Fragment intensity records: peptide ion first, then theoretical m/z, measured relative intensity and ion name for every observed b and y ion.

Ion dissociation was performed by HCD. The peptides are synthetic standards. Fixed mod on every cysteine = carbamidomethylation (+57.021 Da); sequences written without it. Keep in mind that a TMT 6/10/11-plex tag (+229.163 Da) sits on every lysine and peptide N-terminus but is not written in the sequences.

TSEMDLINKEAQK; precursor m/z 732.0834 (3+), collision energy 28
BEGIN PEAKS
376.276=0.500 (y1)
588.361=0.250 (y6^2)
644.903=0.250 (y7^2)
701.445=1.000 (y8^2)
704.414=0.250 (y4)
745.918=0.250 (b9^2)
793.360=0.750 (b5)
810.439=0.500 (b10^2)
END PEAKS

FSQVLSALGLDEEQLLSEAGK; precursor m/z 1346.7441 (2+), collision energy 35
BEGIN PEAKS
376.276=0.280 (y1)
377.239=0.320 (b1)
433.297=0.470 (y2)
464.271=0.260 (b2)
504.334=0.630 (y3)
592.329=0.950 (b3)
633.377=0.300 (y4)
691.398=1.000 (b4)
720.409=0.840 (y5)
804.482=0.810 (b5)
833.493=0.450 (y6)
891.514=0.760 (b6)
946.577=0.250 (y7)
962.551=0.700 (b7)
1074.636=0.260 (y8)
1075.635=0.750 (b8)
1132.656=0.330 (b9)
1203.678=0.150 (y9)
1245.740=0.210 (b10)
1332.721=0.310 (y10)
1360.767=0.270 (b11)
1447.748=0.200 (y11)
1489.810=0.080 (b12)
1560.832=0.060 (y12)
1617.853=0.340 (y13)
1618.853=0.210 (b13)
1730.937=0.130 (y14)
1746.911=0.060 (b14)
1801.974=0.070 (y15)
1859.995=0.040 (b15)
1889.006=0.100 (y16)
END PEAKS

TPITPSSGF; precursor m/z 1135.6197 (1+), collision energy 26
BEGIN PEAKS
331.218=0.300 (b1)
494.225=0.300 (y5)
541.355=0.290 (b3)
595.272=0.140 (y6)
642.402=1.000 (b4)
805.409=0.780 (y8)
826.487=0.100 (b6)
913.519=0.160 (b7)
970.541=0.100 (b8)
END PEAKS

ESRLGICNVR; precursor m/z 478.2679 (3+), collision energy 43
BEGIN PEAKS
175.119=1.000 (y1)
274.187=0.170 (y2)
274.634=0.030 (y4^2)
301.677=0.280 (b3^2)
358.219=0.050 (b4^2)
359.213=0.420 (b1)
386.729=0.270 (b5^2)
388.230=0.230 (y3)
416.229=0.020 (y7^2)
443.271=0.350 (b6^2)
446.245=0.190 (b2)
494.279=0.030 (y8^2)
523.287=0.320 (b7^2)
537.795=0.540 (y9^2)
548.261=0.790 (y4)
580.308=0.640 (b8^2)
629.842=0.120 (b9^2)
661.345=0.180 (y5)
718.366=0.750 (y6)
772.451=0.020 (b5)
831.451=0.320 (y7)
1074.584=0.030 (y9)
END PEAKS

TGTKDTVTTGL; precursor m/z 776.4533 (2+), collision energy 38
BEGIN PEAKS
132.102=0.020 (y1)
189.123=0.060 (y2)
290.171=0.050 (y3)
331.218=0.100 (b1)
388.239=0.040 (b2)
391.219=0.020 (y4)
481.290=1.000 (b5^2)
489.287=0.040 (b3)
531.813=0.460 (b6^2)
532.313=0.150 (y8^2)
581.348=0.490 (b7^2)
631.871=0.420 (b8^2)
682.395=0.200 (b9^2)
710.906=0.160 (b10^2)
846.545=0.010 (b4)
961.572=0.060 (b5)
1062.620=0.060 (b6)
1063.620=0.040 (y8)
1161.688=0.040 (b7)
1164.667=0.020 (y9)
1221.689=0.040 (y10)
1262.736=0.020 (b8)
END PEAKS

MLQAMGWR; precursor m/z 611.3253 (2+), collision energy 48
BEGIN PEAKS
175.119=1.000 (y1)
361.211=0.940 (b1)
418.220=0.100 (y3)
474.295=0.580 (b2)
549.260=0.070 (y4)
602.353=0.710 (b3)
620.297=0.070 (y5)
673.390=0.350 (b4)
748.356=0.040 (y6)
804.431=0.070 (b5)
861.440=0.100 (y7)
END PEAKS

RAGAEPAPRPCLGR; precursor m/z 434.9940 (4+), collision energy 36
BEGIN PEAKS
175.119=0.140 (y1)
193.639=0.080 (b1^2)
232.140=0.040 (y2)
257.669=0.020 (b3^2)
293.187=0.080 (b4^2)
301.658=0.080 (y5^2)
341.855=0.040 (y9^3)
345.224=0.070 (y3)
357.708=0.640 (b5^2)
379.223=0.100 (b9^3)
406.235=0.330 (b6^2)
428.235=0.270 (y7^2)
441.753=0.410 (b7^2)
463.753=0.160 (y8^2)
464.917=0.060 (b11^3)
490.280=0.030 (b8^2)
502.612=0.020 (b12^3)
505.255=0.110 (y4)
512.279=1.000 (y9^2)
521.619=0.070 (b13^3)
576.801=0.030 (y10^2)
585.367=0.020 (b4)
602.308=0.510 (y5)
612.319=0.020 (y11^2)
640.830=0.050 (y12^2)
676.349=0.060 (y13^2)
714.410=0.060 (b5)
882.500=0.040 (b7)
END PEAKS